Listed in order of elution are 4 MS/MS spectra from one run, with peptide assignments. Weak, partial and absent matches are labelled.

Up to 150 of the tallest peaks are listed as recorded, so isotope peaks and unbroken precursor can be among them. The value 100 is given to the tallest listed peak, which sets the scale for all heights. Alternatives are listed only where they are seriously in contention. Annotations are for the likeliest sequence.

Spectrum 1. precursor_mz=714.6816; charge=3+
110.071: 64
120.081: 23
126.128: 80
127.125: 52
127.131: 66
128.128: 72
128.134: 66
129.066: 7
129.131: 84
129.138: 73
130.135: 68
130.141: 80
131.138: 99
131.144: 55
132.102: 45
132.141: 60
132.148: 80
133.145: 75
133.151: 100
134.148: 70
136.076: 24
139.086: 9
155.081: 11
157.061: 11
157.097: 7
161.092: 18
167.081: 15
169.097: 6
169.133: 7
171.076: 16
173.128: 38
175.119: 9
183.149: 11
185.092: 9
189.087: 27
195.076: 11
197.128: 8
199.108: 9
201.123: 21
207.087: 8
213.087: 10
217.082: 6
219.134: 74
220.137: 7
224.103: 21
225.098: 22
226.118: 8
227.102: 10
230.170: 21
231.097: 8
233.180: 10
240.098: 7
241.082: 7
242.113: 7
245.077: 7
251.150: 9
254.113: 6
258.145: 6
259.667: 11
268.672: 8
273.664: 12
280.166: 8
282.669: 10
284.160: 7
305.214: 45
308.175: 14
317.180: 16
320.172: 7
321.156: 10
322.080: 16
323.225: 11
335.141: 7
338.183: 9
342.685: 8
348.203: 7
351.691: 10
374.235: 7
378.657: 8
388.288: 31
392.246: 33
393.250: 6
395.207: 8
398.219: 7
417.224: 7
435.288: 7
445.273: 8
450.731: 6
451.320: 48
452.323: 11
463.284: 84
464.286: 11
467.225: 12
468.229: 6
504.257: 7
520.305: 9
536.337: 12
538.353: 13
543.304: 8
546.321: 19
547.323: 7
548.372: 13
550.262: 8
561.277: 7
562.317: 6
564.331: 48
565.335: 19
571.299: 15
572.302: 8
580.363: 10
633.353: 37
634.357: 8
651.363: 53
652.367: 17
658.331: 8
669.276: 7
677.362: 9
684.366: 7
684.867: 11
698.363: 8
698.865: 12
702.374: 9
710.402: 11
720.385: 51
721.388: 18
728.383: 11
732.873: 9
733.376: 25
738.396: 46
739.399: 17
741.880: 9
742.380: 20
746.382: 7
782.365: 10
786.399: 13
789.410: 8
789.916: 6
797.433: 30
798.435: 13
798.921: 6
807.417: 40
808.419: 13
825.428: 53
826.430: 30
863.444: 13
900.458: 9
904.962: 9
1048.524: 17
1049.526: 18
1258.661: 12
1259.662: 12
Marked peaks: 219.134 [y2 +SL], 786.399 [y7], 392.246 [b1 +(+304.21)-S], 463.284 [b2 +A], 564.331 [b3 +T], 651.363 [b4 +S], 738.396 [b5 +S], 825.428 [b6 +S], 201.123 [y2-H2O], 445.273 [b2-H2O], 546.321 [b3-H2O], 633.353 [b4-H2O], 720.385 [b5-H2O], 807.417 [b6-H2O], 1048.524 [b9-H3PO4], 1258.661 [b11-H3PO4], 698.363 [b12-H3PO4²⁺], 741.880 [b13-H3PO4²⁺], 435.288 [a2], 536.337 [a3], 710.402 [a5], 797.433 [a6], 224.103 [int. SPG-H2O], 242.113 [int. SPG], 320.172 [int. LHS-H2O], 322.080 [int. PGS(+79.97)], 338.183 [int. LHS], 348.203 [int. PLH], 467.225 [int. HSLE], 669.276 [int. PGS(+79.97)PLH], 677.362 [int. PLHSLE], 110.071 [immonium H], 305.214 [whole tag], 126.128 [reporter ion], 127.125 [reporter ion], 127.131 [reporter ion], 128.128 [reporter ion], 128.134 [reporter ion], 129.131 [reporter ion], 129.138 [reporter ion], 130.135 [reporter ion], 130.141 [reporter ion], 131.138 [reporter ion], 131.144 [reporter ion], 132.141 [reporter ion], 132.148 [reporter ion], 133.145 [reporter ion], 133.151 [reporter ion], 134.148 [reporter ion], 220.137 [y2 iso1], 393.250 [b1 iso1], 464.286 [b2 iso1], 468.229 [int. HSLE iso1], 547.323 [b3-H2O iso1], 565.335 [b3 iso1], 634.357 [b4-H2O iso1], 652.367 [b4 iso1], 698.865 [b12-H3PO4²⁺ iso1], 721.388 [b5-H2O iso1], 739.399 [b5 iso1], 798.435 [a6 iso1], 808.419 [b6-H2O iso1], 826.430 [b6 iso1], 1049.526 [b9-H3PO4 iso1], 1259.662 [b11-H3PO4 iso1]
Best match: (+304.21)-SATSSSPGS(+79.97)PLHSLETSL - 0.80; alternatively (+304.21)-SATSSSPGS(+79.97)PIHSLETSL - 0.15
I/L variants: identical fragment masses.

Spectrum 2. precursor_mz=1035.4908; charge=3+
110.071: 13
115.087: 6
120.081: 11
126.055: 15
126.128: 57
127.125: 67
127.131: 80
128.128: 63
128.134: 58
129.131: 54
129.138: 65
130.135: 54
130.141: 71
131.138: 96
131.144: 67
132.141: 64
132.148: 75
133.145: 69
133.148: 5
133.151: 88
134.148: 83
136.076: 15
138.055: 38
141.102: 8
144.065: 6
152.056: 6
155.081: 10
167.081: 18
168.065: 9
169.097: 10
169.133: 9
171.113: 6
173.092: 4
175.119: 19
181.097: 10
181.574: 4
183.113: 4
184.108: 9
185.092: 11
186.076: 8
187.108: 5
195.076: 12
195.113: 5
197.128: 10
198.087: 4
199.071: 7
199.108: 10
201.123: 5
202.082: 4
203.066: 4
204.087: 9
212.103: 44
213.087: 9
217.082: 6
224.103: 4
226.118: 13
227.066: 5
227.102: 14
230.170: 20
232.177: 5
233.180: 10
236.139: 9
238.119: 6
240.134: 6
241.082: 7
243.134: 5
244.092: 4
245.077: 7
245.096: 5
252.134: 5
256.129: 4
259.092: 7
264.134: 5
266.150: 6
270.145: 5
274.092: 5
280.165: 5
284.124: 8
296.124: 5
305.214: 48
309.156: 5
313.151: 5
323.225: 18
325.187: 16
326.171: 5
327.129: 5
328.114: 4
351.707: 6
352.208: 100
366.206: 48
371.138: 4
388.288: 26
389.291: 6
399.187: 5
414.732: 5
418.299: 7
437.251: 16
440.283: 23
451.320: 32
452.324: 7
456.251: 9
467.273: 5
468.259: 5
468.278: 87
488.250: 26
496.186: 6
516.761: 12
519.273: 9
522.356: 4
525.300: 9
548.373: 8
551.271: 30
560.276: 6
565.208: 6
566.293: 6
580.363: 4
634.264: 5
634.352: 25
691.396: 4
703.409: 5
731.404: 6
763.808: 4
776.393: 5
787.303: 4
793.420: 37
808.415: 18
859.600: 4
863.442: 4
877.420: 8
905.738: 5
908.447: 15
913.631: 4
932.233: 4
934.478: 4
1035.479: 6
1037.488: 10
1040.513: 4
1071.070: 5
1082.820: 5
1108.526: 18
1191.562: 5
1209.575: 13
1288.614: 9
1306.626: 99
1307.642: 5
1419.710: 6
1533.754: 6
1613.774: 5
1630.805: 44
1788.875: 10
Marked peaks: 175.119 [y1 +R], 437.251 [y3 +YV], 566.293 [y4 +E], 793.420 [y6 +NL], 908.447 [y7 +D], 1037.488 [y8 +E], 1108.526 [y9 +A], 1209.575 [y10 +T], 1306.626 [y11 +P], 1419.710 [y12 +L], 1533.754 [y13 +N], 1630.805 [y14 +P], 1788.875 [y16 +SA], 468.278 [b1 +(+304.21)-Y], 776.393 [y6-NH3], 1191.562 [y10-H2O], 1288.614 [y11-H2O], 1613.774 [y14-NH3], 634.352 [b3-H3PO4], 731.404 [b4-H3PO4], 440.283 [a1], 238.119 [int. SAP-H2O], 252.134 [int. PTA-H2O], 256.129 [int. SAP], 270.145 [int. PTA], 325.187 [int. PNL], 399.187 [int. PTAE], 136.076 [immonium Y], 305.214 [whole tag], 126.128 [reporter ion], 127.125 [reporter ion], 127.131 [reporter ion], 128.128 [reporter ion], 128.134 [reporter ion], 129.131 [reporter ion], 129.138 [reporter ion], 130.135 [reporter ion], 130.141 [reporter ion], 131.138 [reporter ion], 131.144 [reporter ion], 132.141 [reporter ion], 132.148 [reporter ion], 133.145 [reporter ion], 133.148 [reporter ion], 133.151 [reporter ion], 134.148 [reporter ion]
Best match: (+304.21)-YPS(+79.97)PPM(+15.99)GSVSAPNLPTAEDNLEYVR - 0.99
PTMs: a TMTpro tag on the N-terminus, phosphorylation on S3 and oxidation on M6 | Chemical formula: C127[13C]7H208N31[15N]2O47PS | Source protein: Crk-like protein (CRKL, P46109) | Residues: 105-129 | Protein's organism: Homo sapiens

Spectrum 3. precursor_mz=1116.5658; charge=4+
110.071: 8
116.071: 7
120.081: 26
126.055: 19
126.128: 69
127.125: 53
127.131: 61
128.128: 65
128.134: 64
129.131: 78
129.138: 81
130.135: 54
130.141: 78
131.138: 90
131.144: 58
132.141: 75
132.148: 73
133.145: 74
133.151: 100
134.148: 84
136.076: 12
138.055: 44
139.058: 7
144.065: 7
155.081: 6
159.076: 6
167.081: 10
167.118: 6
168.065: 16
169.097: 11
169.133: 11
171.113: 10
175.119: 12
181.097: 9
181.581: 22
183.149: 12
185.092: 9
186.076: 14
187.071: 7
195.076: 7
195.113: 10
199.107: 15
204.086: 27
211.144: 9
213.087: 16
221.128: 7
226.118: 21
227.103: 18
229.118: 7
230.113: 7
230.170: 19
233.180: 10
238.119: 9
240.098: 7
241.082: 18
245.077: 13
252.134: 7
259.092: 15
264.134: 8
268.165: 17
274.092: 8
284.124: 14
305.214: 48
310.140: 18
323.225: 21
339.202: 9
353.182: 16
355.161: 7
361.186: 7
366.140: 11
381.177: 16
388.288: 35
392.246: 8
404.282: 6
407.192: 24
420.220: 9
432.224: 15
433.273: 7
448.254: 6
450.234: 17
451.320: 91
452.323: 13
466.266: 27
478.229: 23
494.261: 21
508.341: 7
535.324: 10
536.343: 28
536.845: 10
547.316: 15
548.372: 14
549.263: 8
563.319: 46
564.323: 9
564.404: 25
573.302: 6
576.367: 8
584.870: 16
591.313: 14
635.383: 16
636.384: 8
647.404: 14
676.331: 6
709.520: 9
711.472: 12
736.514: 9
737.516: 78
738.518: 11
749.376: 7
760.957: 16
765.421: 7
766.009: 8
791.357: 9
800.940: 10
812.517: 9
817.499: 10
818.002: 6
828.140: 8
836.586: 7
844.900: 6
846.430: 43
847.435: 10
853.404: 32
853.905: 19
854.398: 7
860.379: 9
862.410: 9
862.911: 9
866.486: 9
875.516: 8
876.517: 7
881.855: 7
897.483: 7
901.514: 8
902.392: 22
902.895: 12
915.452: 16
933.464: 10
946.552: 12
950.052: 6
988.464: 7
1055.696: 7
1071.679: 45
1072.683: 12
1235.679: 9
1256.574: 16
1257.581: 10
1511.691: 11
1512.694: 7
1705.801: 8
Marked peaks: 175.119 [y1 +R], 420.220 [y4 +TGS], 549.263 [y5 +E], 749.376 [y7 +SL], 846.430 [y8 +P], 902.392 [y17²⁺], 737.516 [b1 +(+304.21)-K(+304.21)], 866.486 [b11²⁺], 915.452 [y9-H3PO4], 1256.574 [y12-H3PO4], 1511.691 [y15-H3PO4], 1705.801 [y17-H3PO4], 853.404 [y17-H3PO4²⁺], 1071.679 [b5-H3PO4], 536.343 [b5-H3PO4²⁺], 584.870 [b6-H3PO4²⁺], 765.421 [b9-H2O²⁺], 760.957 [b10-H3PO4²⁺], 800.940 [b10-H2O²⁺], 817.499 [b11-H3PO4²⁺], 709.520 [a1], 226.118 [int. GAP], 252.134 [int. PPG], 268.165 [int. PLG], 284.124 [int. PDA], 310.140 [int. PPD], 339.202 [int. PLGA], 353.182 [int. PPSA], 381.177 [int. PPDA], 407.192 [int. PPPD], 450.234 [int. PPPSA], 466.266 [int. PPSAL], 478.229 [int. PPPDA], 494.261 [int. PPDAL], 563.319 [int. PPPSAL], 591.313 [int. PPPDAL], 305.214 [whole tag], 126.128 [reporter ion], 127.125 [reporter ion], 127.131 [reporter ion], 128.128 [reporter ion], 128.134 [reporter ion], 129.131 [reporter ion], 129.138 [reporter ion], 130.135 [reporter ion], 130.141 [reporter ion], 131.138 [reporter ion], 131.144 [reporter ion], 132.141 [reporter ion], 132.148 [reporter ion], 133.145 [reporter ion], 133.151 [reporter ion], 134.148 [reporter ion], 536.845 [b5-H3PO4²⁺ iso1], 564.323 [int. PPPSAL iso1], 738.518 [b1 iso1], 818.002 [b11-H3PO4²⁺ iso1], 847.435 [y8 iso1], 853.905 [y17-H3PO4²⁺ iso1], 902.895 [y17²⁺ iso1], 1072.683 [b5-H3PO4 iso1], 1257.581 [y12-H3PO4 iso1], 1512.694 [y15-H3PO4 iso1]
Best match: (+304.21)-K(+304.21)PPGT(+79.97)PPPSALPLGAPPPDALPPGPTPEDS(+79.97)PSLETGSR - 0.85; alternatively another sequence or form - 0.15
PTMs: a TMTpro tag on the N-terminus, a TMTpro tag on K1, phosphorylation on T5 and phosphorylation on S30 | Chemical formula: C181[13C]14H312N44[15N]4O66P2 | Source protein: Golgi reassembly-stacking protein 1 (GORASP1, Q9BQQ3) | Residues: 212-249 | Protein's organism: Homo sapiens

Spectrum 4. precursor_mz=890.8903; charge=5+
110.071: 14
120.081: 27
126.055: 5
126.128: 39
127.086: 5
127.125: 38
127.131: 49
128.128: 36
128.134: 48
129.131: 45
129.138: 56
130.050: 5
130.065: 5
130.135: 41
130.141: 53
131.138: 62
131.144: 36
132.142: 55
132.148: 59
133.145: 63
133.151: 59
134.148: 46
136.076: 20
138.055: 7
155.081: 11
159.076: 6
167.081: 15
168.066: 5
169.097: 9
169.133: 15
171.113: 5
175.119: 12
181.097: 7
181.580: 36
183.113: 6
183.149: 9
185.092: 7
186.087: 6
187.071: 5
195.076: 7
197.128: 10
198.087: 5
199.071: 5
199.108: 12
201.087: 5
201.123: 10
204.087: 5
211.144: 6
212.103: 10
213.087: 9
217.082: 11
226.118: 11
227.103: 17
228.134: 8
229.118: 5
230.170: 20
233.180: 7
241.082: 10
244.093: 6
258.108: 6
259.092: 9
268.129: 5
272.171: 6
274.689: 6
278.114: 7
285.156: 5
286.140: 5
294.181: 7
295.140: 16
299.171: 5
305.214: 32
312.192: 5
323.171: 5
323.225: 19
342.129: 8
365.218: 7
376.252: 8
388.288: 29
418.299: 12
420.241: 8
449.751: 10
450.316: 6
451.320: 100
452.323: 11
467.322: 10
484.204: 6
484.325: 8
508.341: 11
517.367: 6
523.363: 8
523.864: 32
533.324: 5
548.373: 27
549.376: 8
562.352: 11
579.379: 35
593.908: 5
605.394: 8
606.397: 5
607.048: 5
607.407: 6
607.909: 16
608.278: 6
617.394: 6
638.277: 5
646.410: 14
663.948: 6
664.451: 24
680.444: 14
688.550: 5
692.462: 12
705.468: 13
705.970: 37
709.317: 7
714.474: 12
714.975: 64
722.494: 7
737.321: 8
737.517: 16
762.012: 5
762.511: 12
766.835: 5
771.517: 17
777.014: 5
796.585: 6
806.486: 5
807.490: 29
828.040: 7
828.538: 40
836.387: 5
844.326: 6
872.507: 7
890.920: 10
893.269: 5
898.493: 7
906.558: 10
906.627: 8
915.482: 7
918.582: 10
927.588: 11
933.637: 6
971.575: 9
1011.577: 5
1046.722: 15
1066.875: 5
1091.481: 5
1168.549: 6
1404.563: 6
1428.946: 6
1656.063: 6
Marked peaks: 451.320 [y1 +K(+304.21)], 579.379 [y2 +Q], 692.462 [y3 +L], 807.490 [y4 +D], 906.558 [y5 +V], 737.517 [b1 +(+304.21)-K(+304.21)], 933.637 [b3 +PV], 467.322 [b3²⁺], 1046.722 [b4 +L], 523.864 [b4²⁺], 607.909 [b6²⁺ +PA], 664.451 [b7²⁺ +L], 1428.946 [b8 +T], 714.975 [b8²⁺], 771.517 [b9²⁺ +I], 1656.063 [b10 +N], 828.538 [b10²⁺], 927.588 [b12²⁺ +PT], 562.352 [y2-NH3], 705.970 [b8-H2O²⁺], 762.511 [b9-H2O²⁺], 918.582 [b12-H2O²⁺], 258.108 [int. AEG], 268.129 [int. PTS-H2O], 286.140 [int. PTS], 294.181 [int. PTI-H2O], 299.171 [int. ANL], 312.192 [int. PTI], 305.214 [whole tag], 126.128 [reporter ion], 127.125 [reporter ion], 127.131 [reporter ion], 128.128 [reporter ion], 128.134 [reporter ion], 129.131 [reporter ion], 129.138 [reporter ion], 130.135 [reporter ion], 130.141 [reporter ion], 131.138 [reporter ion], 131.144 [reporter ion], 132.142 [reporter ion], 132.148 [reporter ion], 133.145 [reporter ion], 133.151 [reporter ion], 134.148 [reporter ion], 452.323 [y1 iso1]
Best match: (+304.21)-K(+304.21)PVLPALTINPTIAEGPS(+79.97)PTSEGASEANLVDLQK(+304.21) - 0.50; alternatively (+304.21)-K(+304.21)PVLPALTINPTIAEGPSPTSEGAS(+79.97)EANLVDLQK(+304.21) - 0.10; alternatively (+304.21)-K(+304.21)PVLPALTINPTIAEGPSPTS(+79.97)EGASEANLVDLQK(+304.21) - 0.10; alternatively (+304.21)-K(+304.21)PVLPALTINPT(+79.97)IAEGPSPTSEGASEANLVDLQK(+304.21) - 0.10; alternatively another sequence or form - 0.20
Positional isomers that this scan does not fully resolve.

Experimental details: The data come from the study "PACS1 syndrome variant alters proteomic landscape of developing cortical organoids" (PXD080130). The biological material was derived from Homo sapiens. Peptides were produced with trypsin as the protease. Spectra were acquired by HCD fragmentation; the instrument was Orbitrap Fusion Lumos.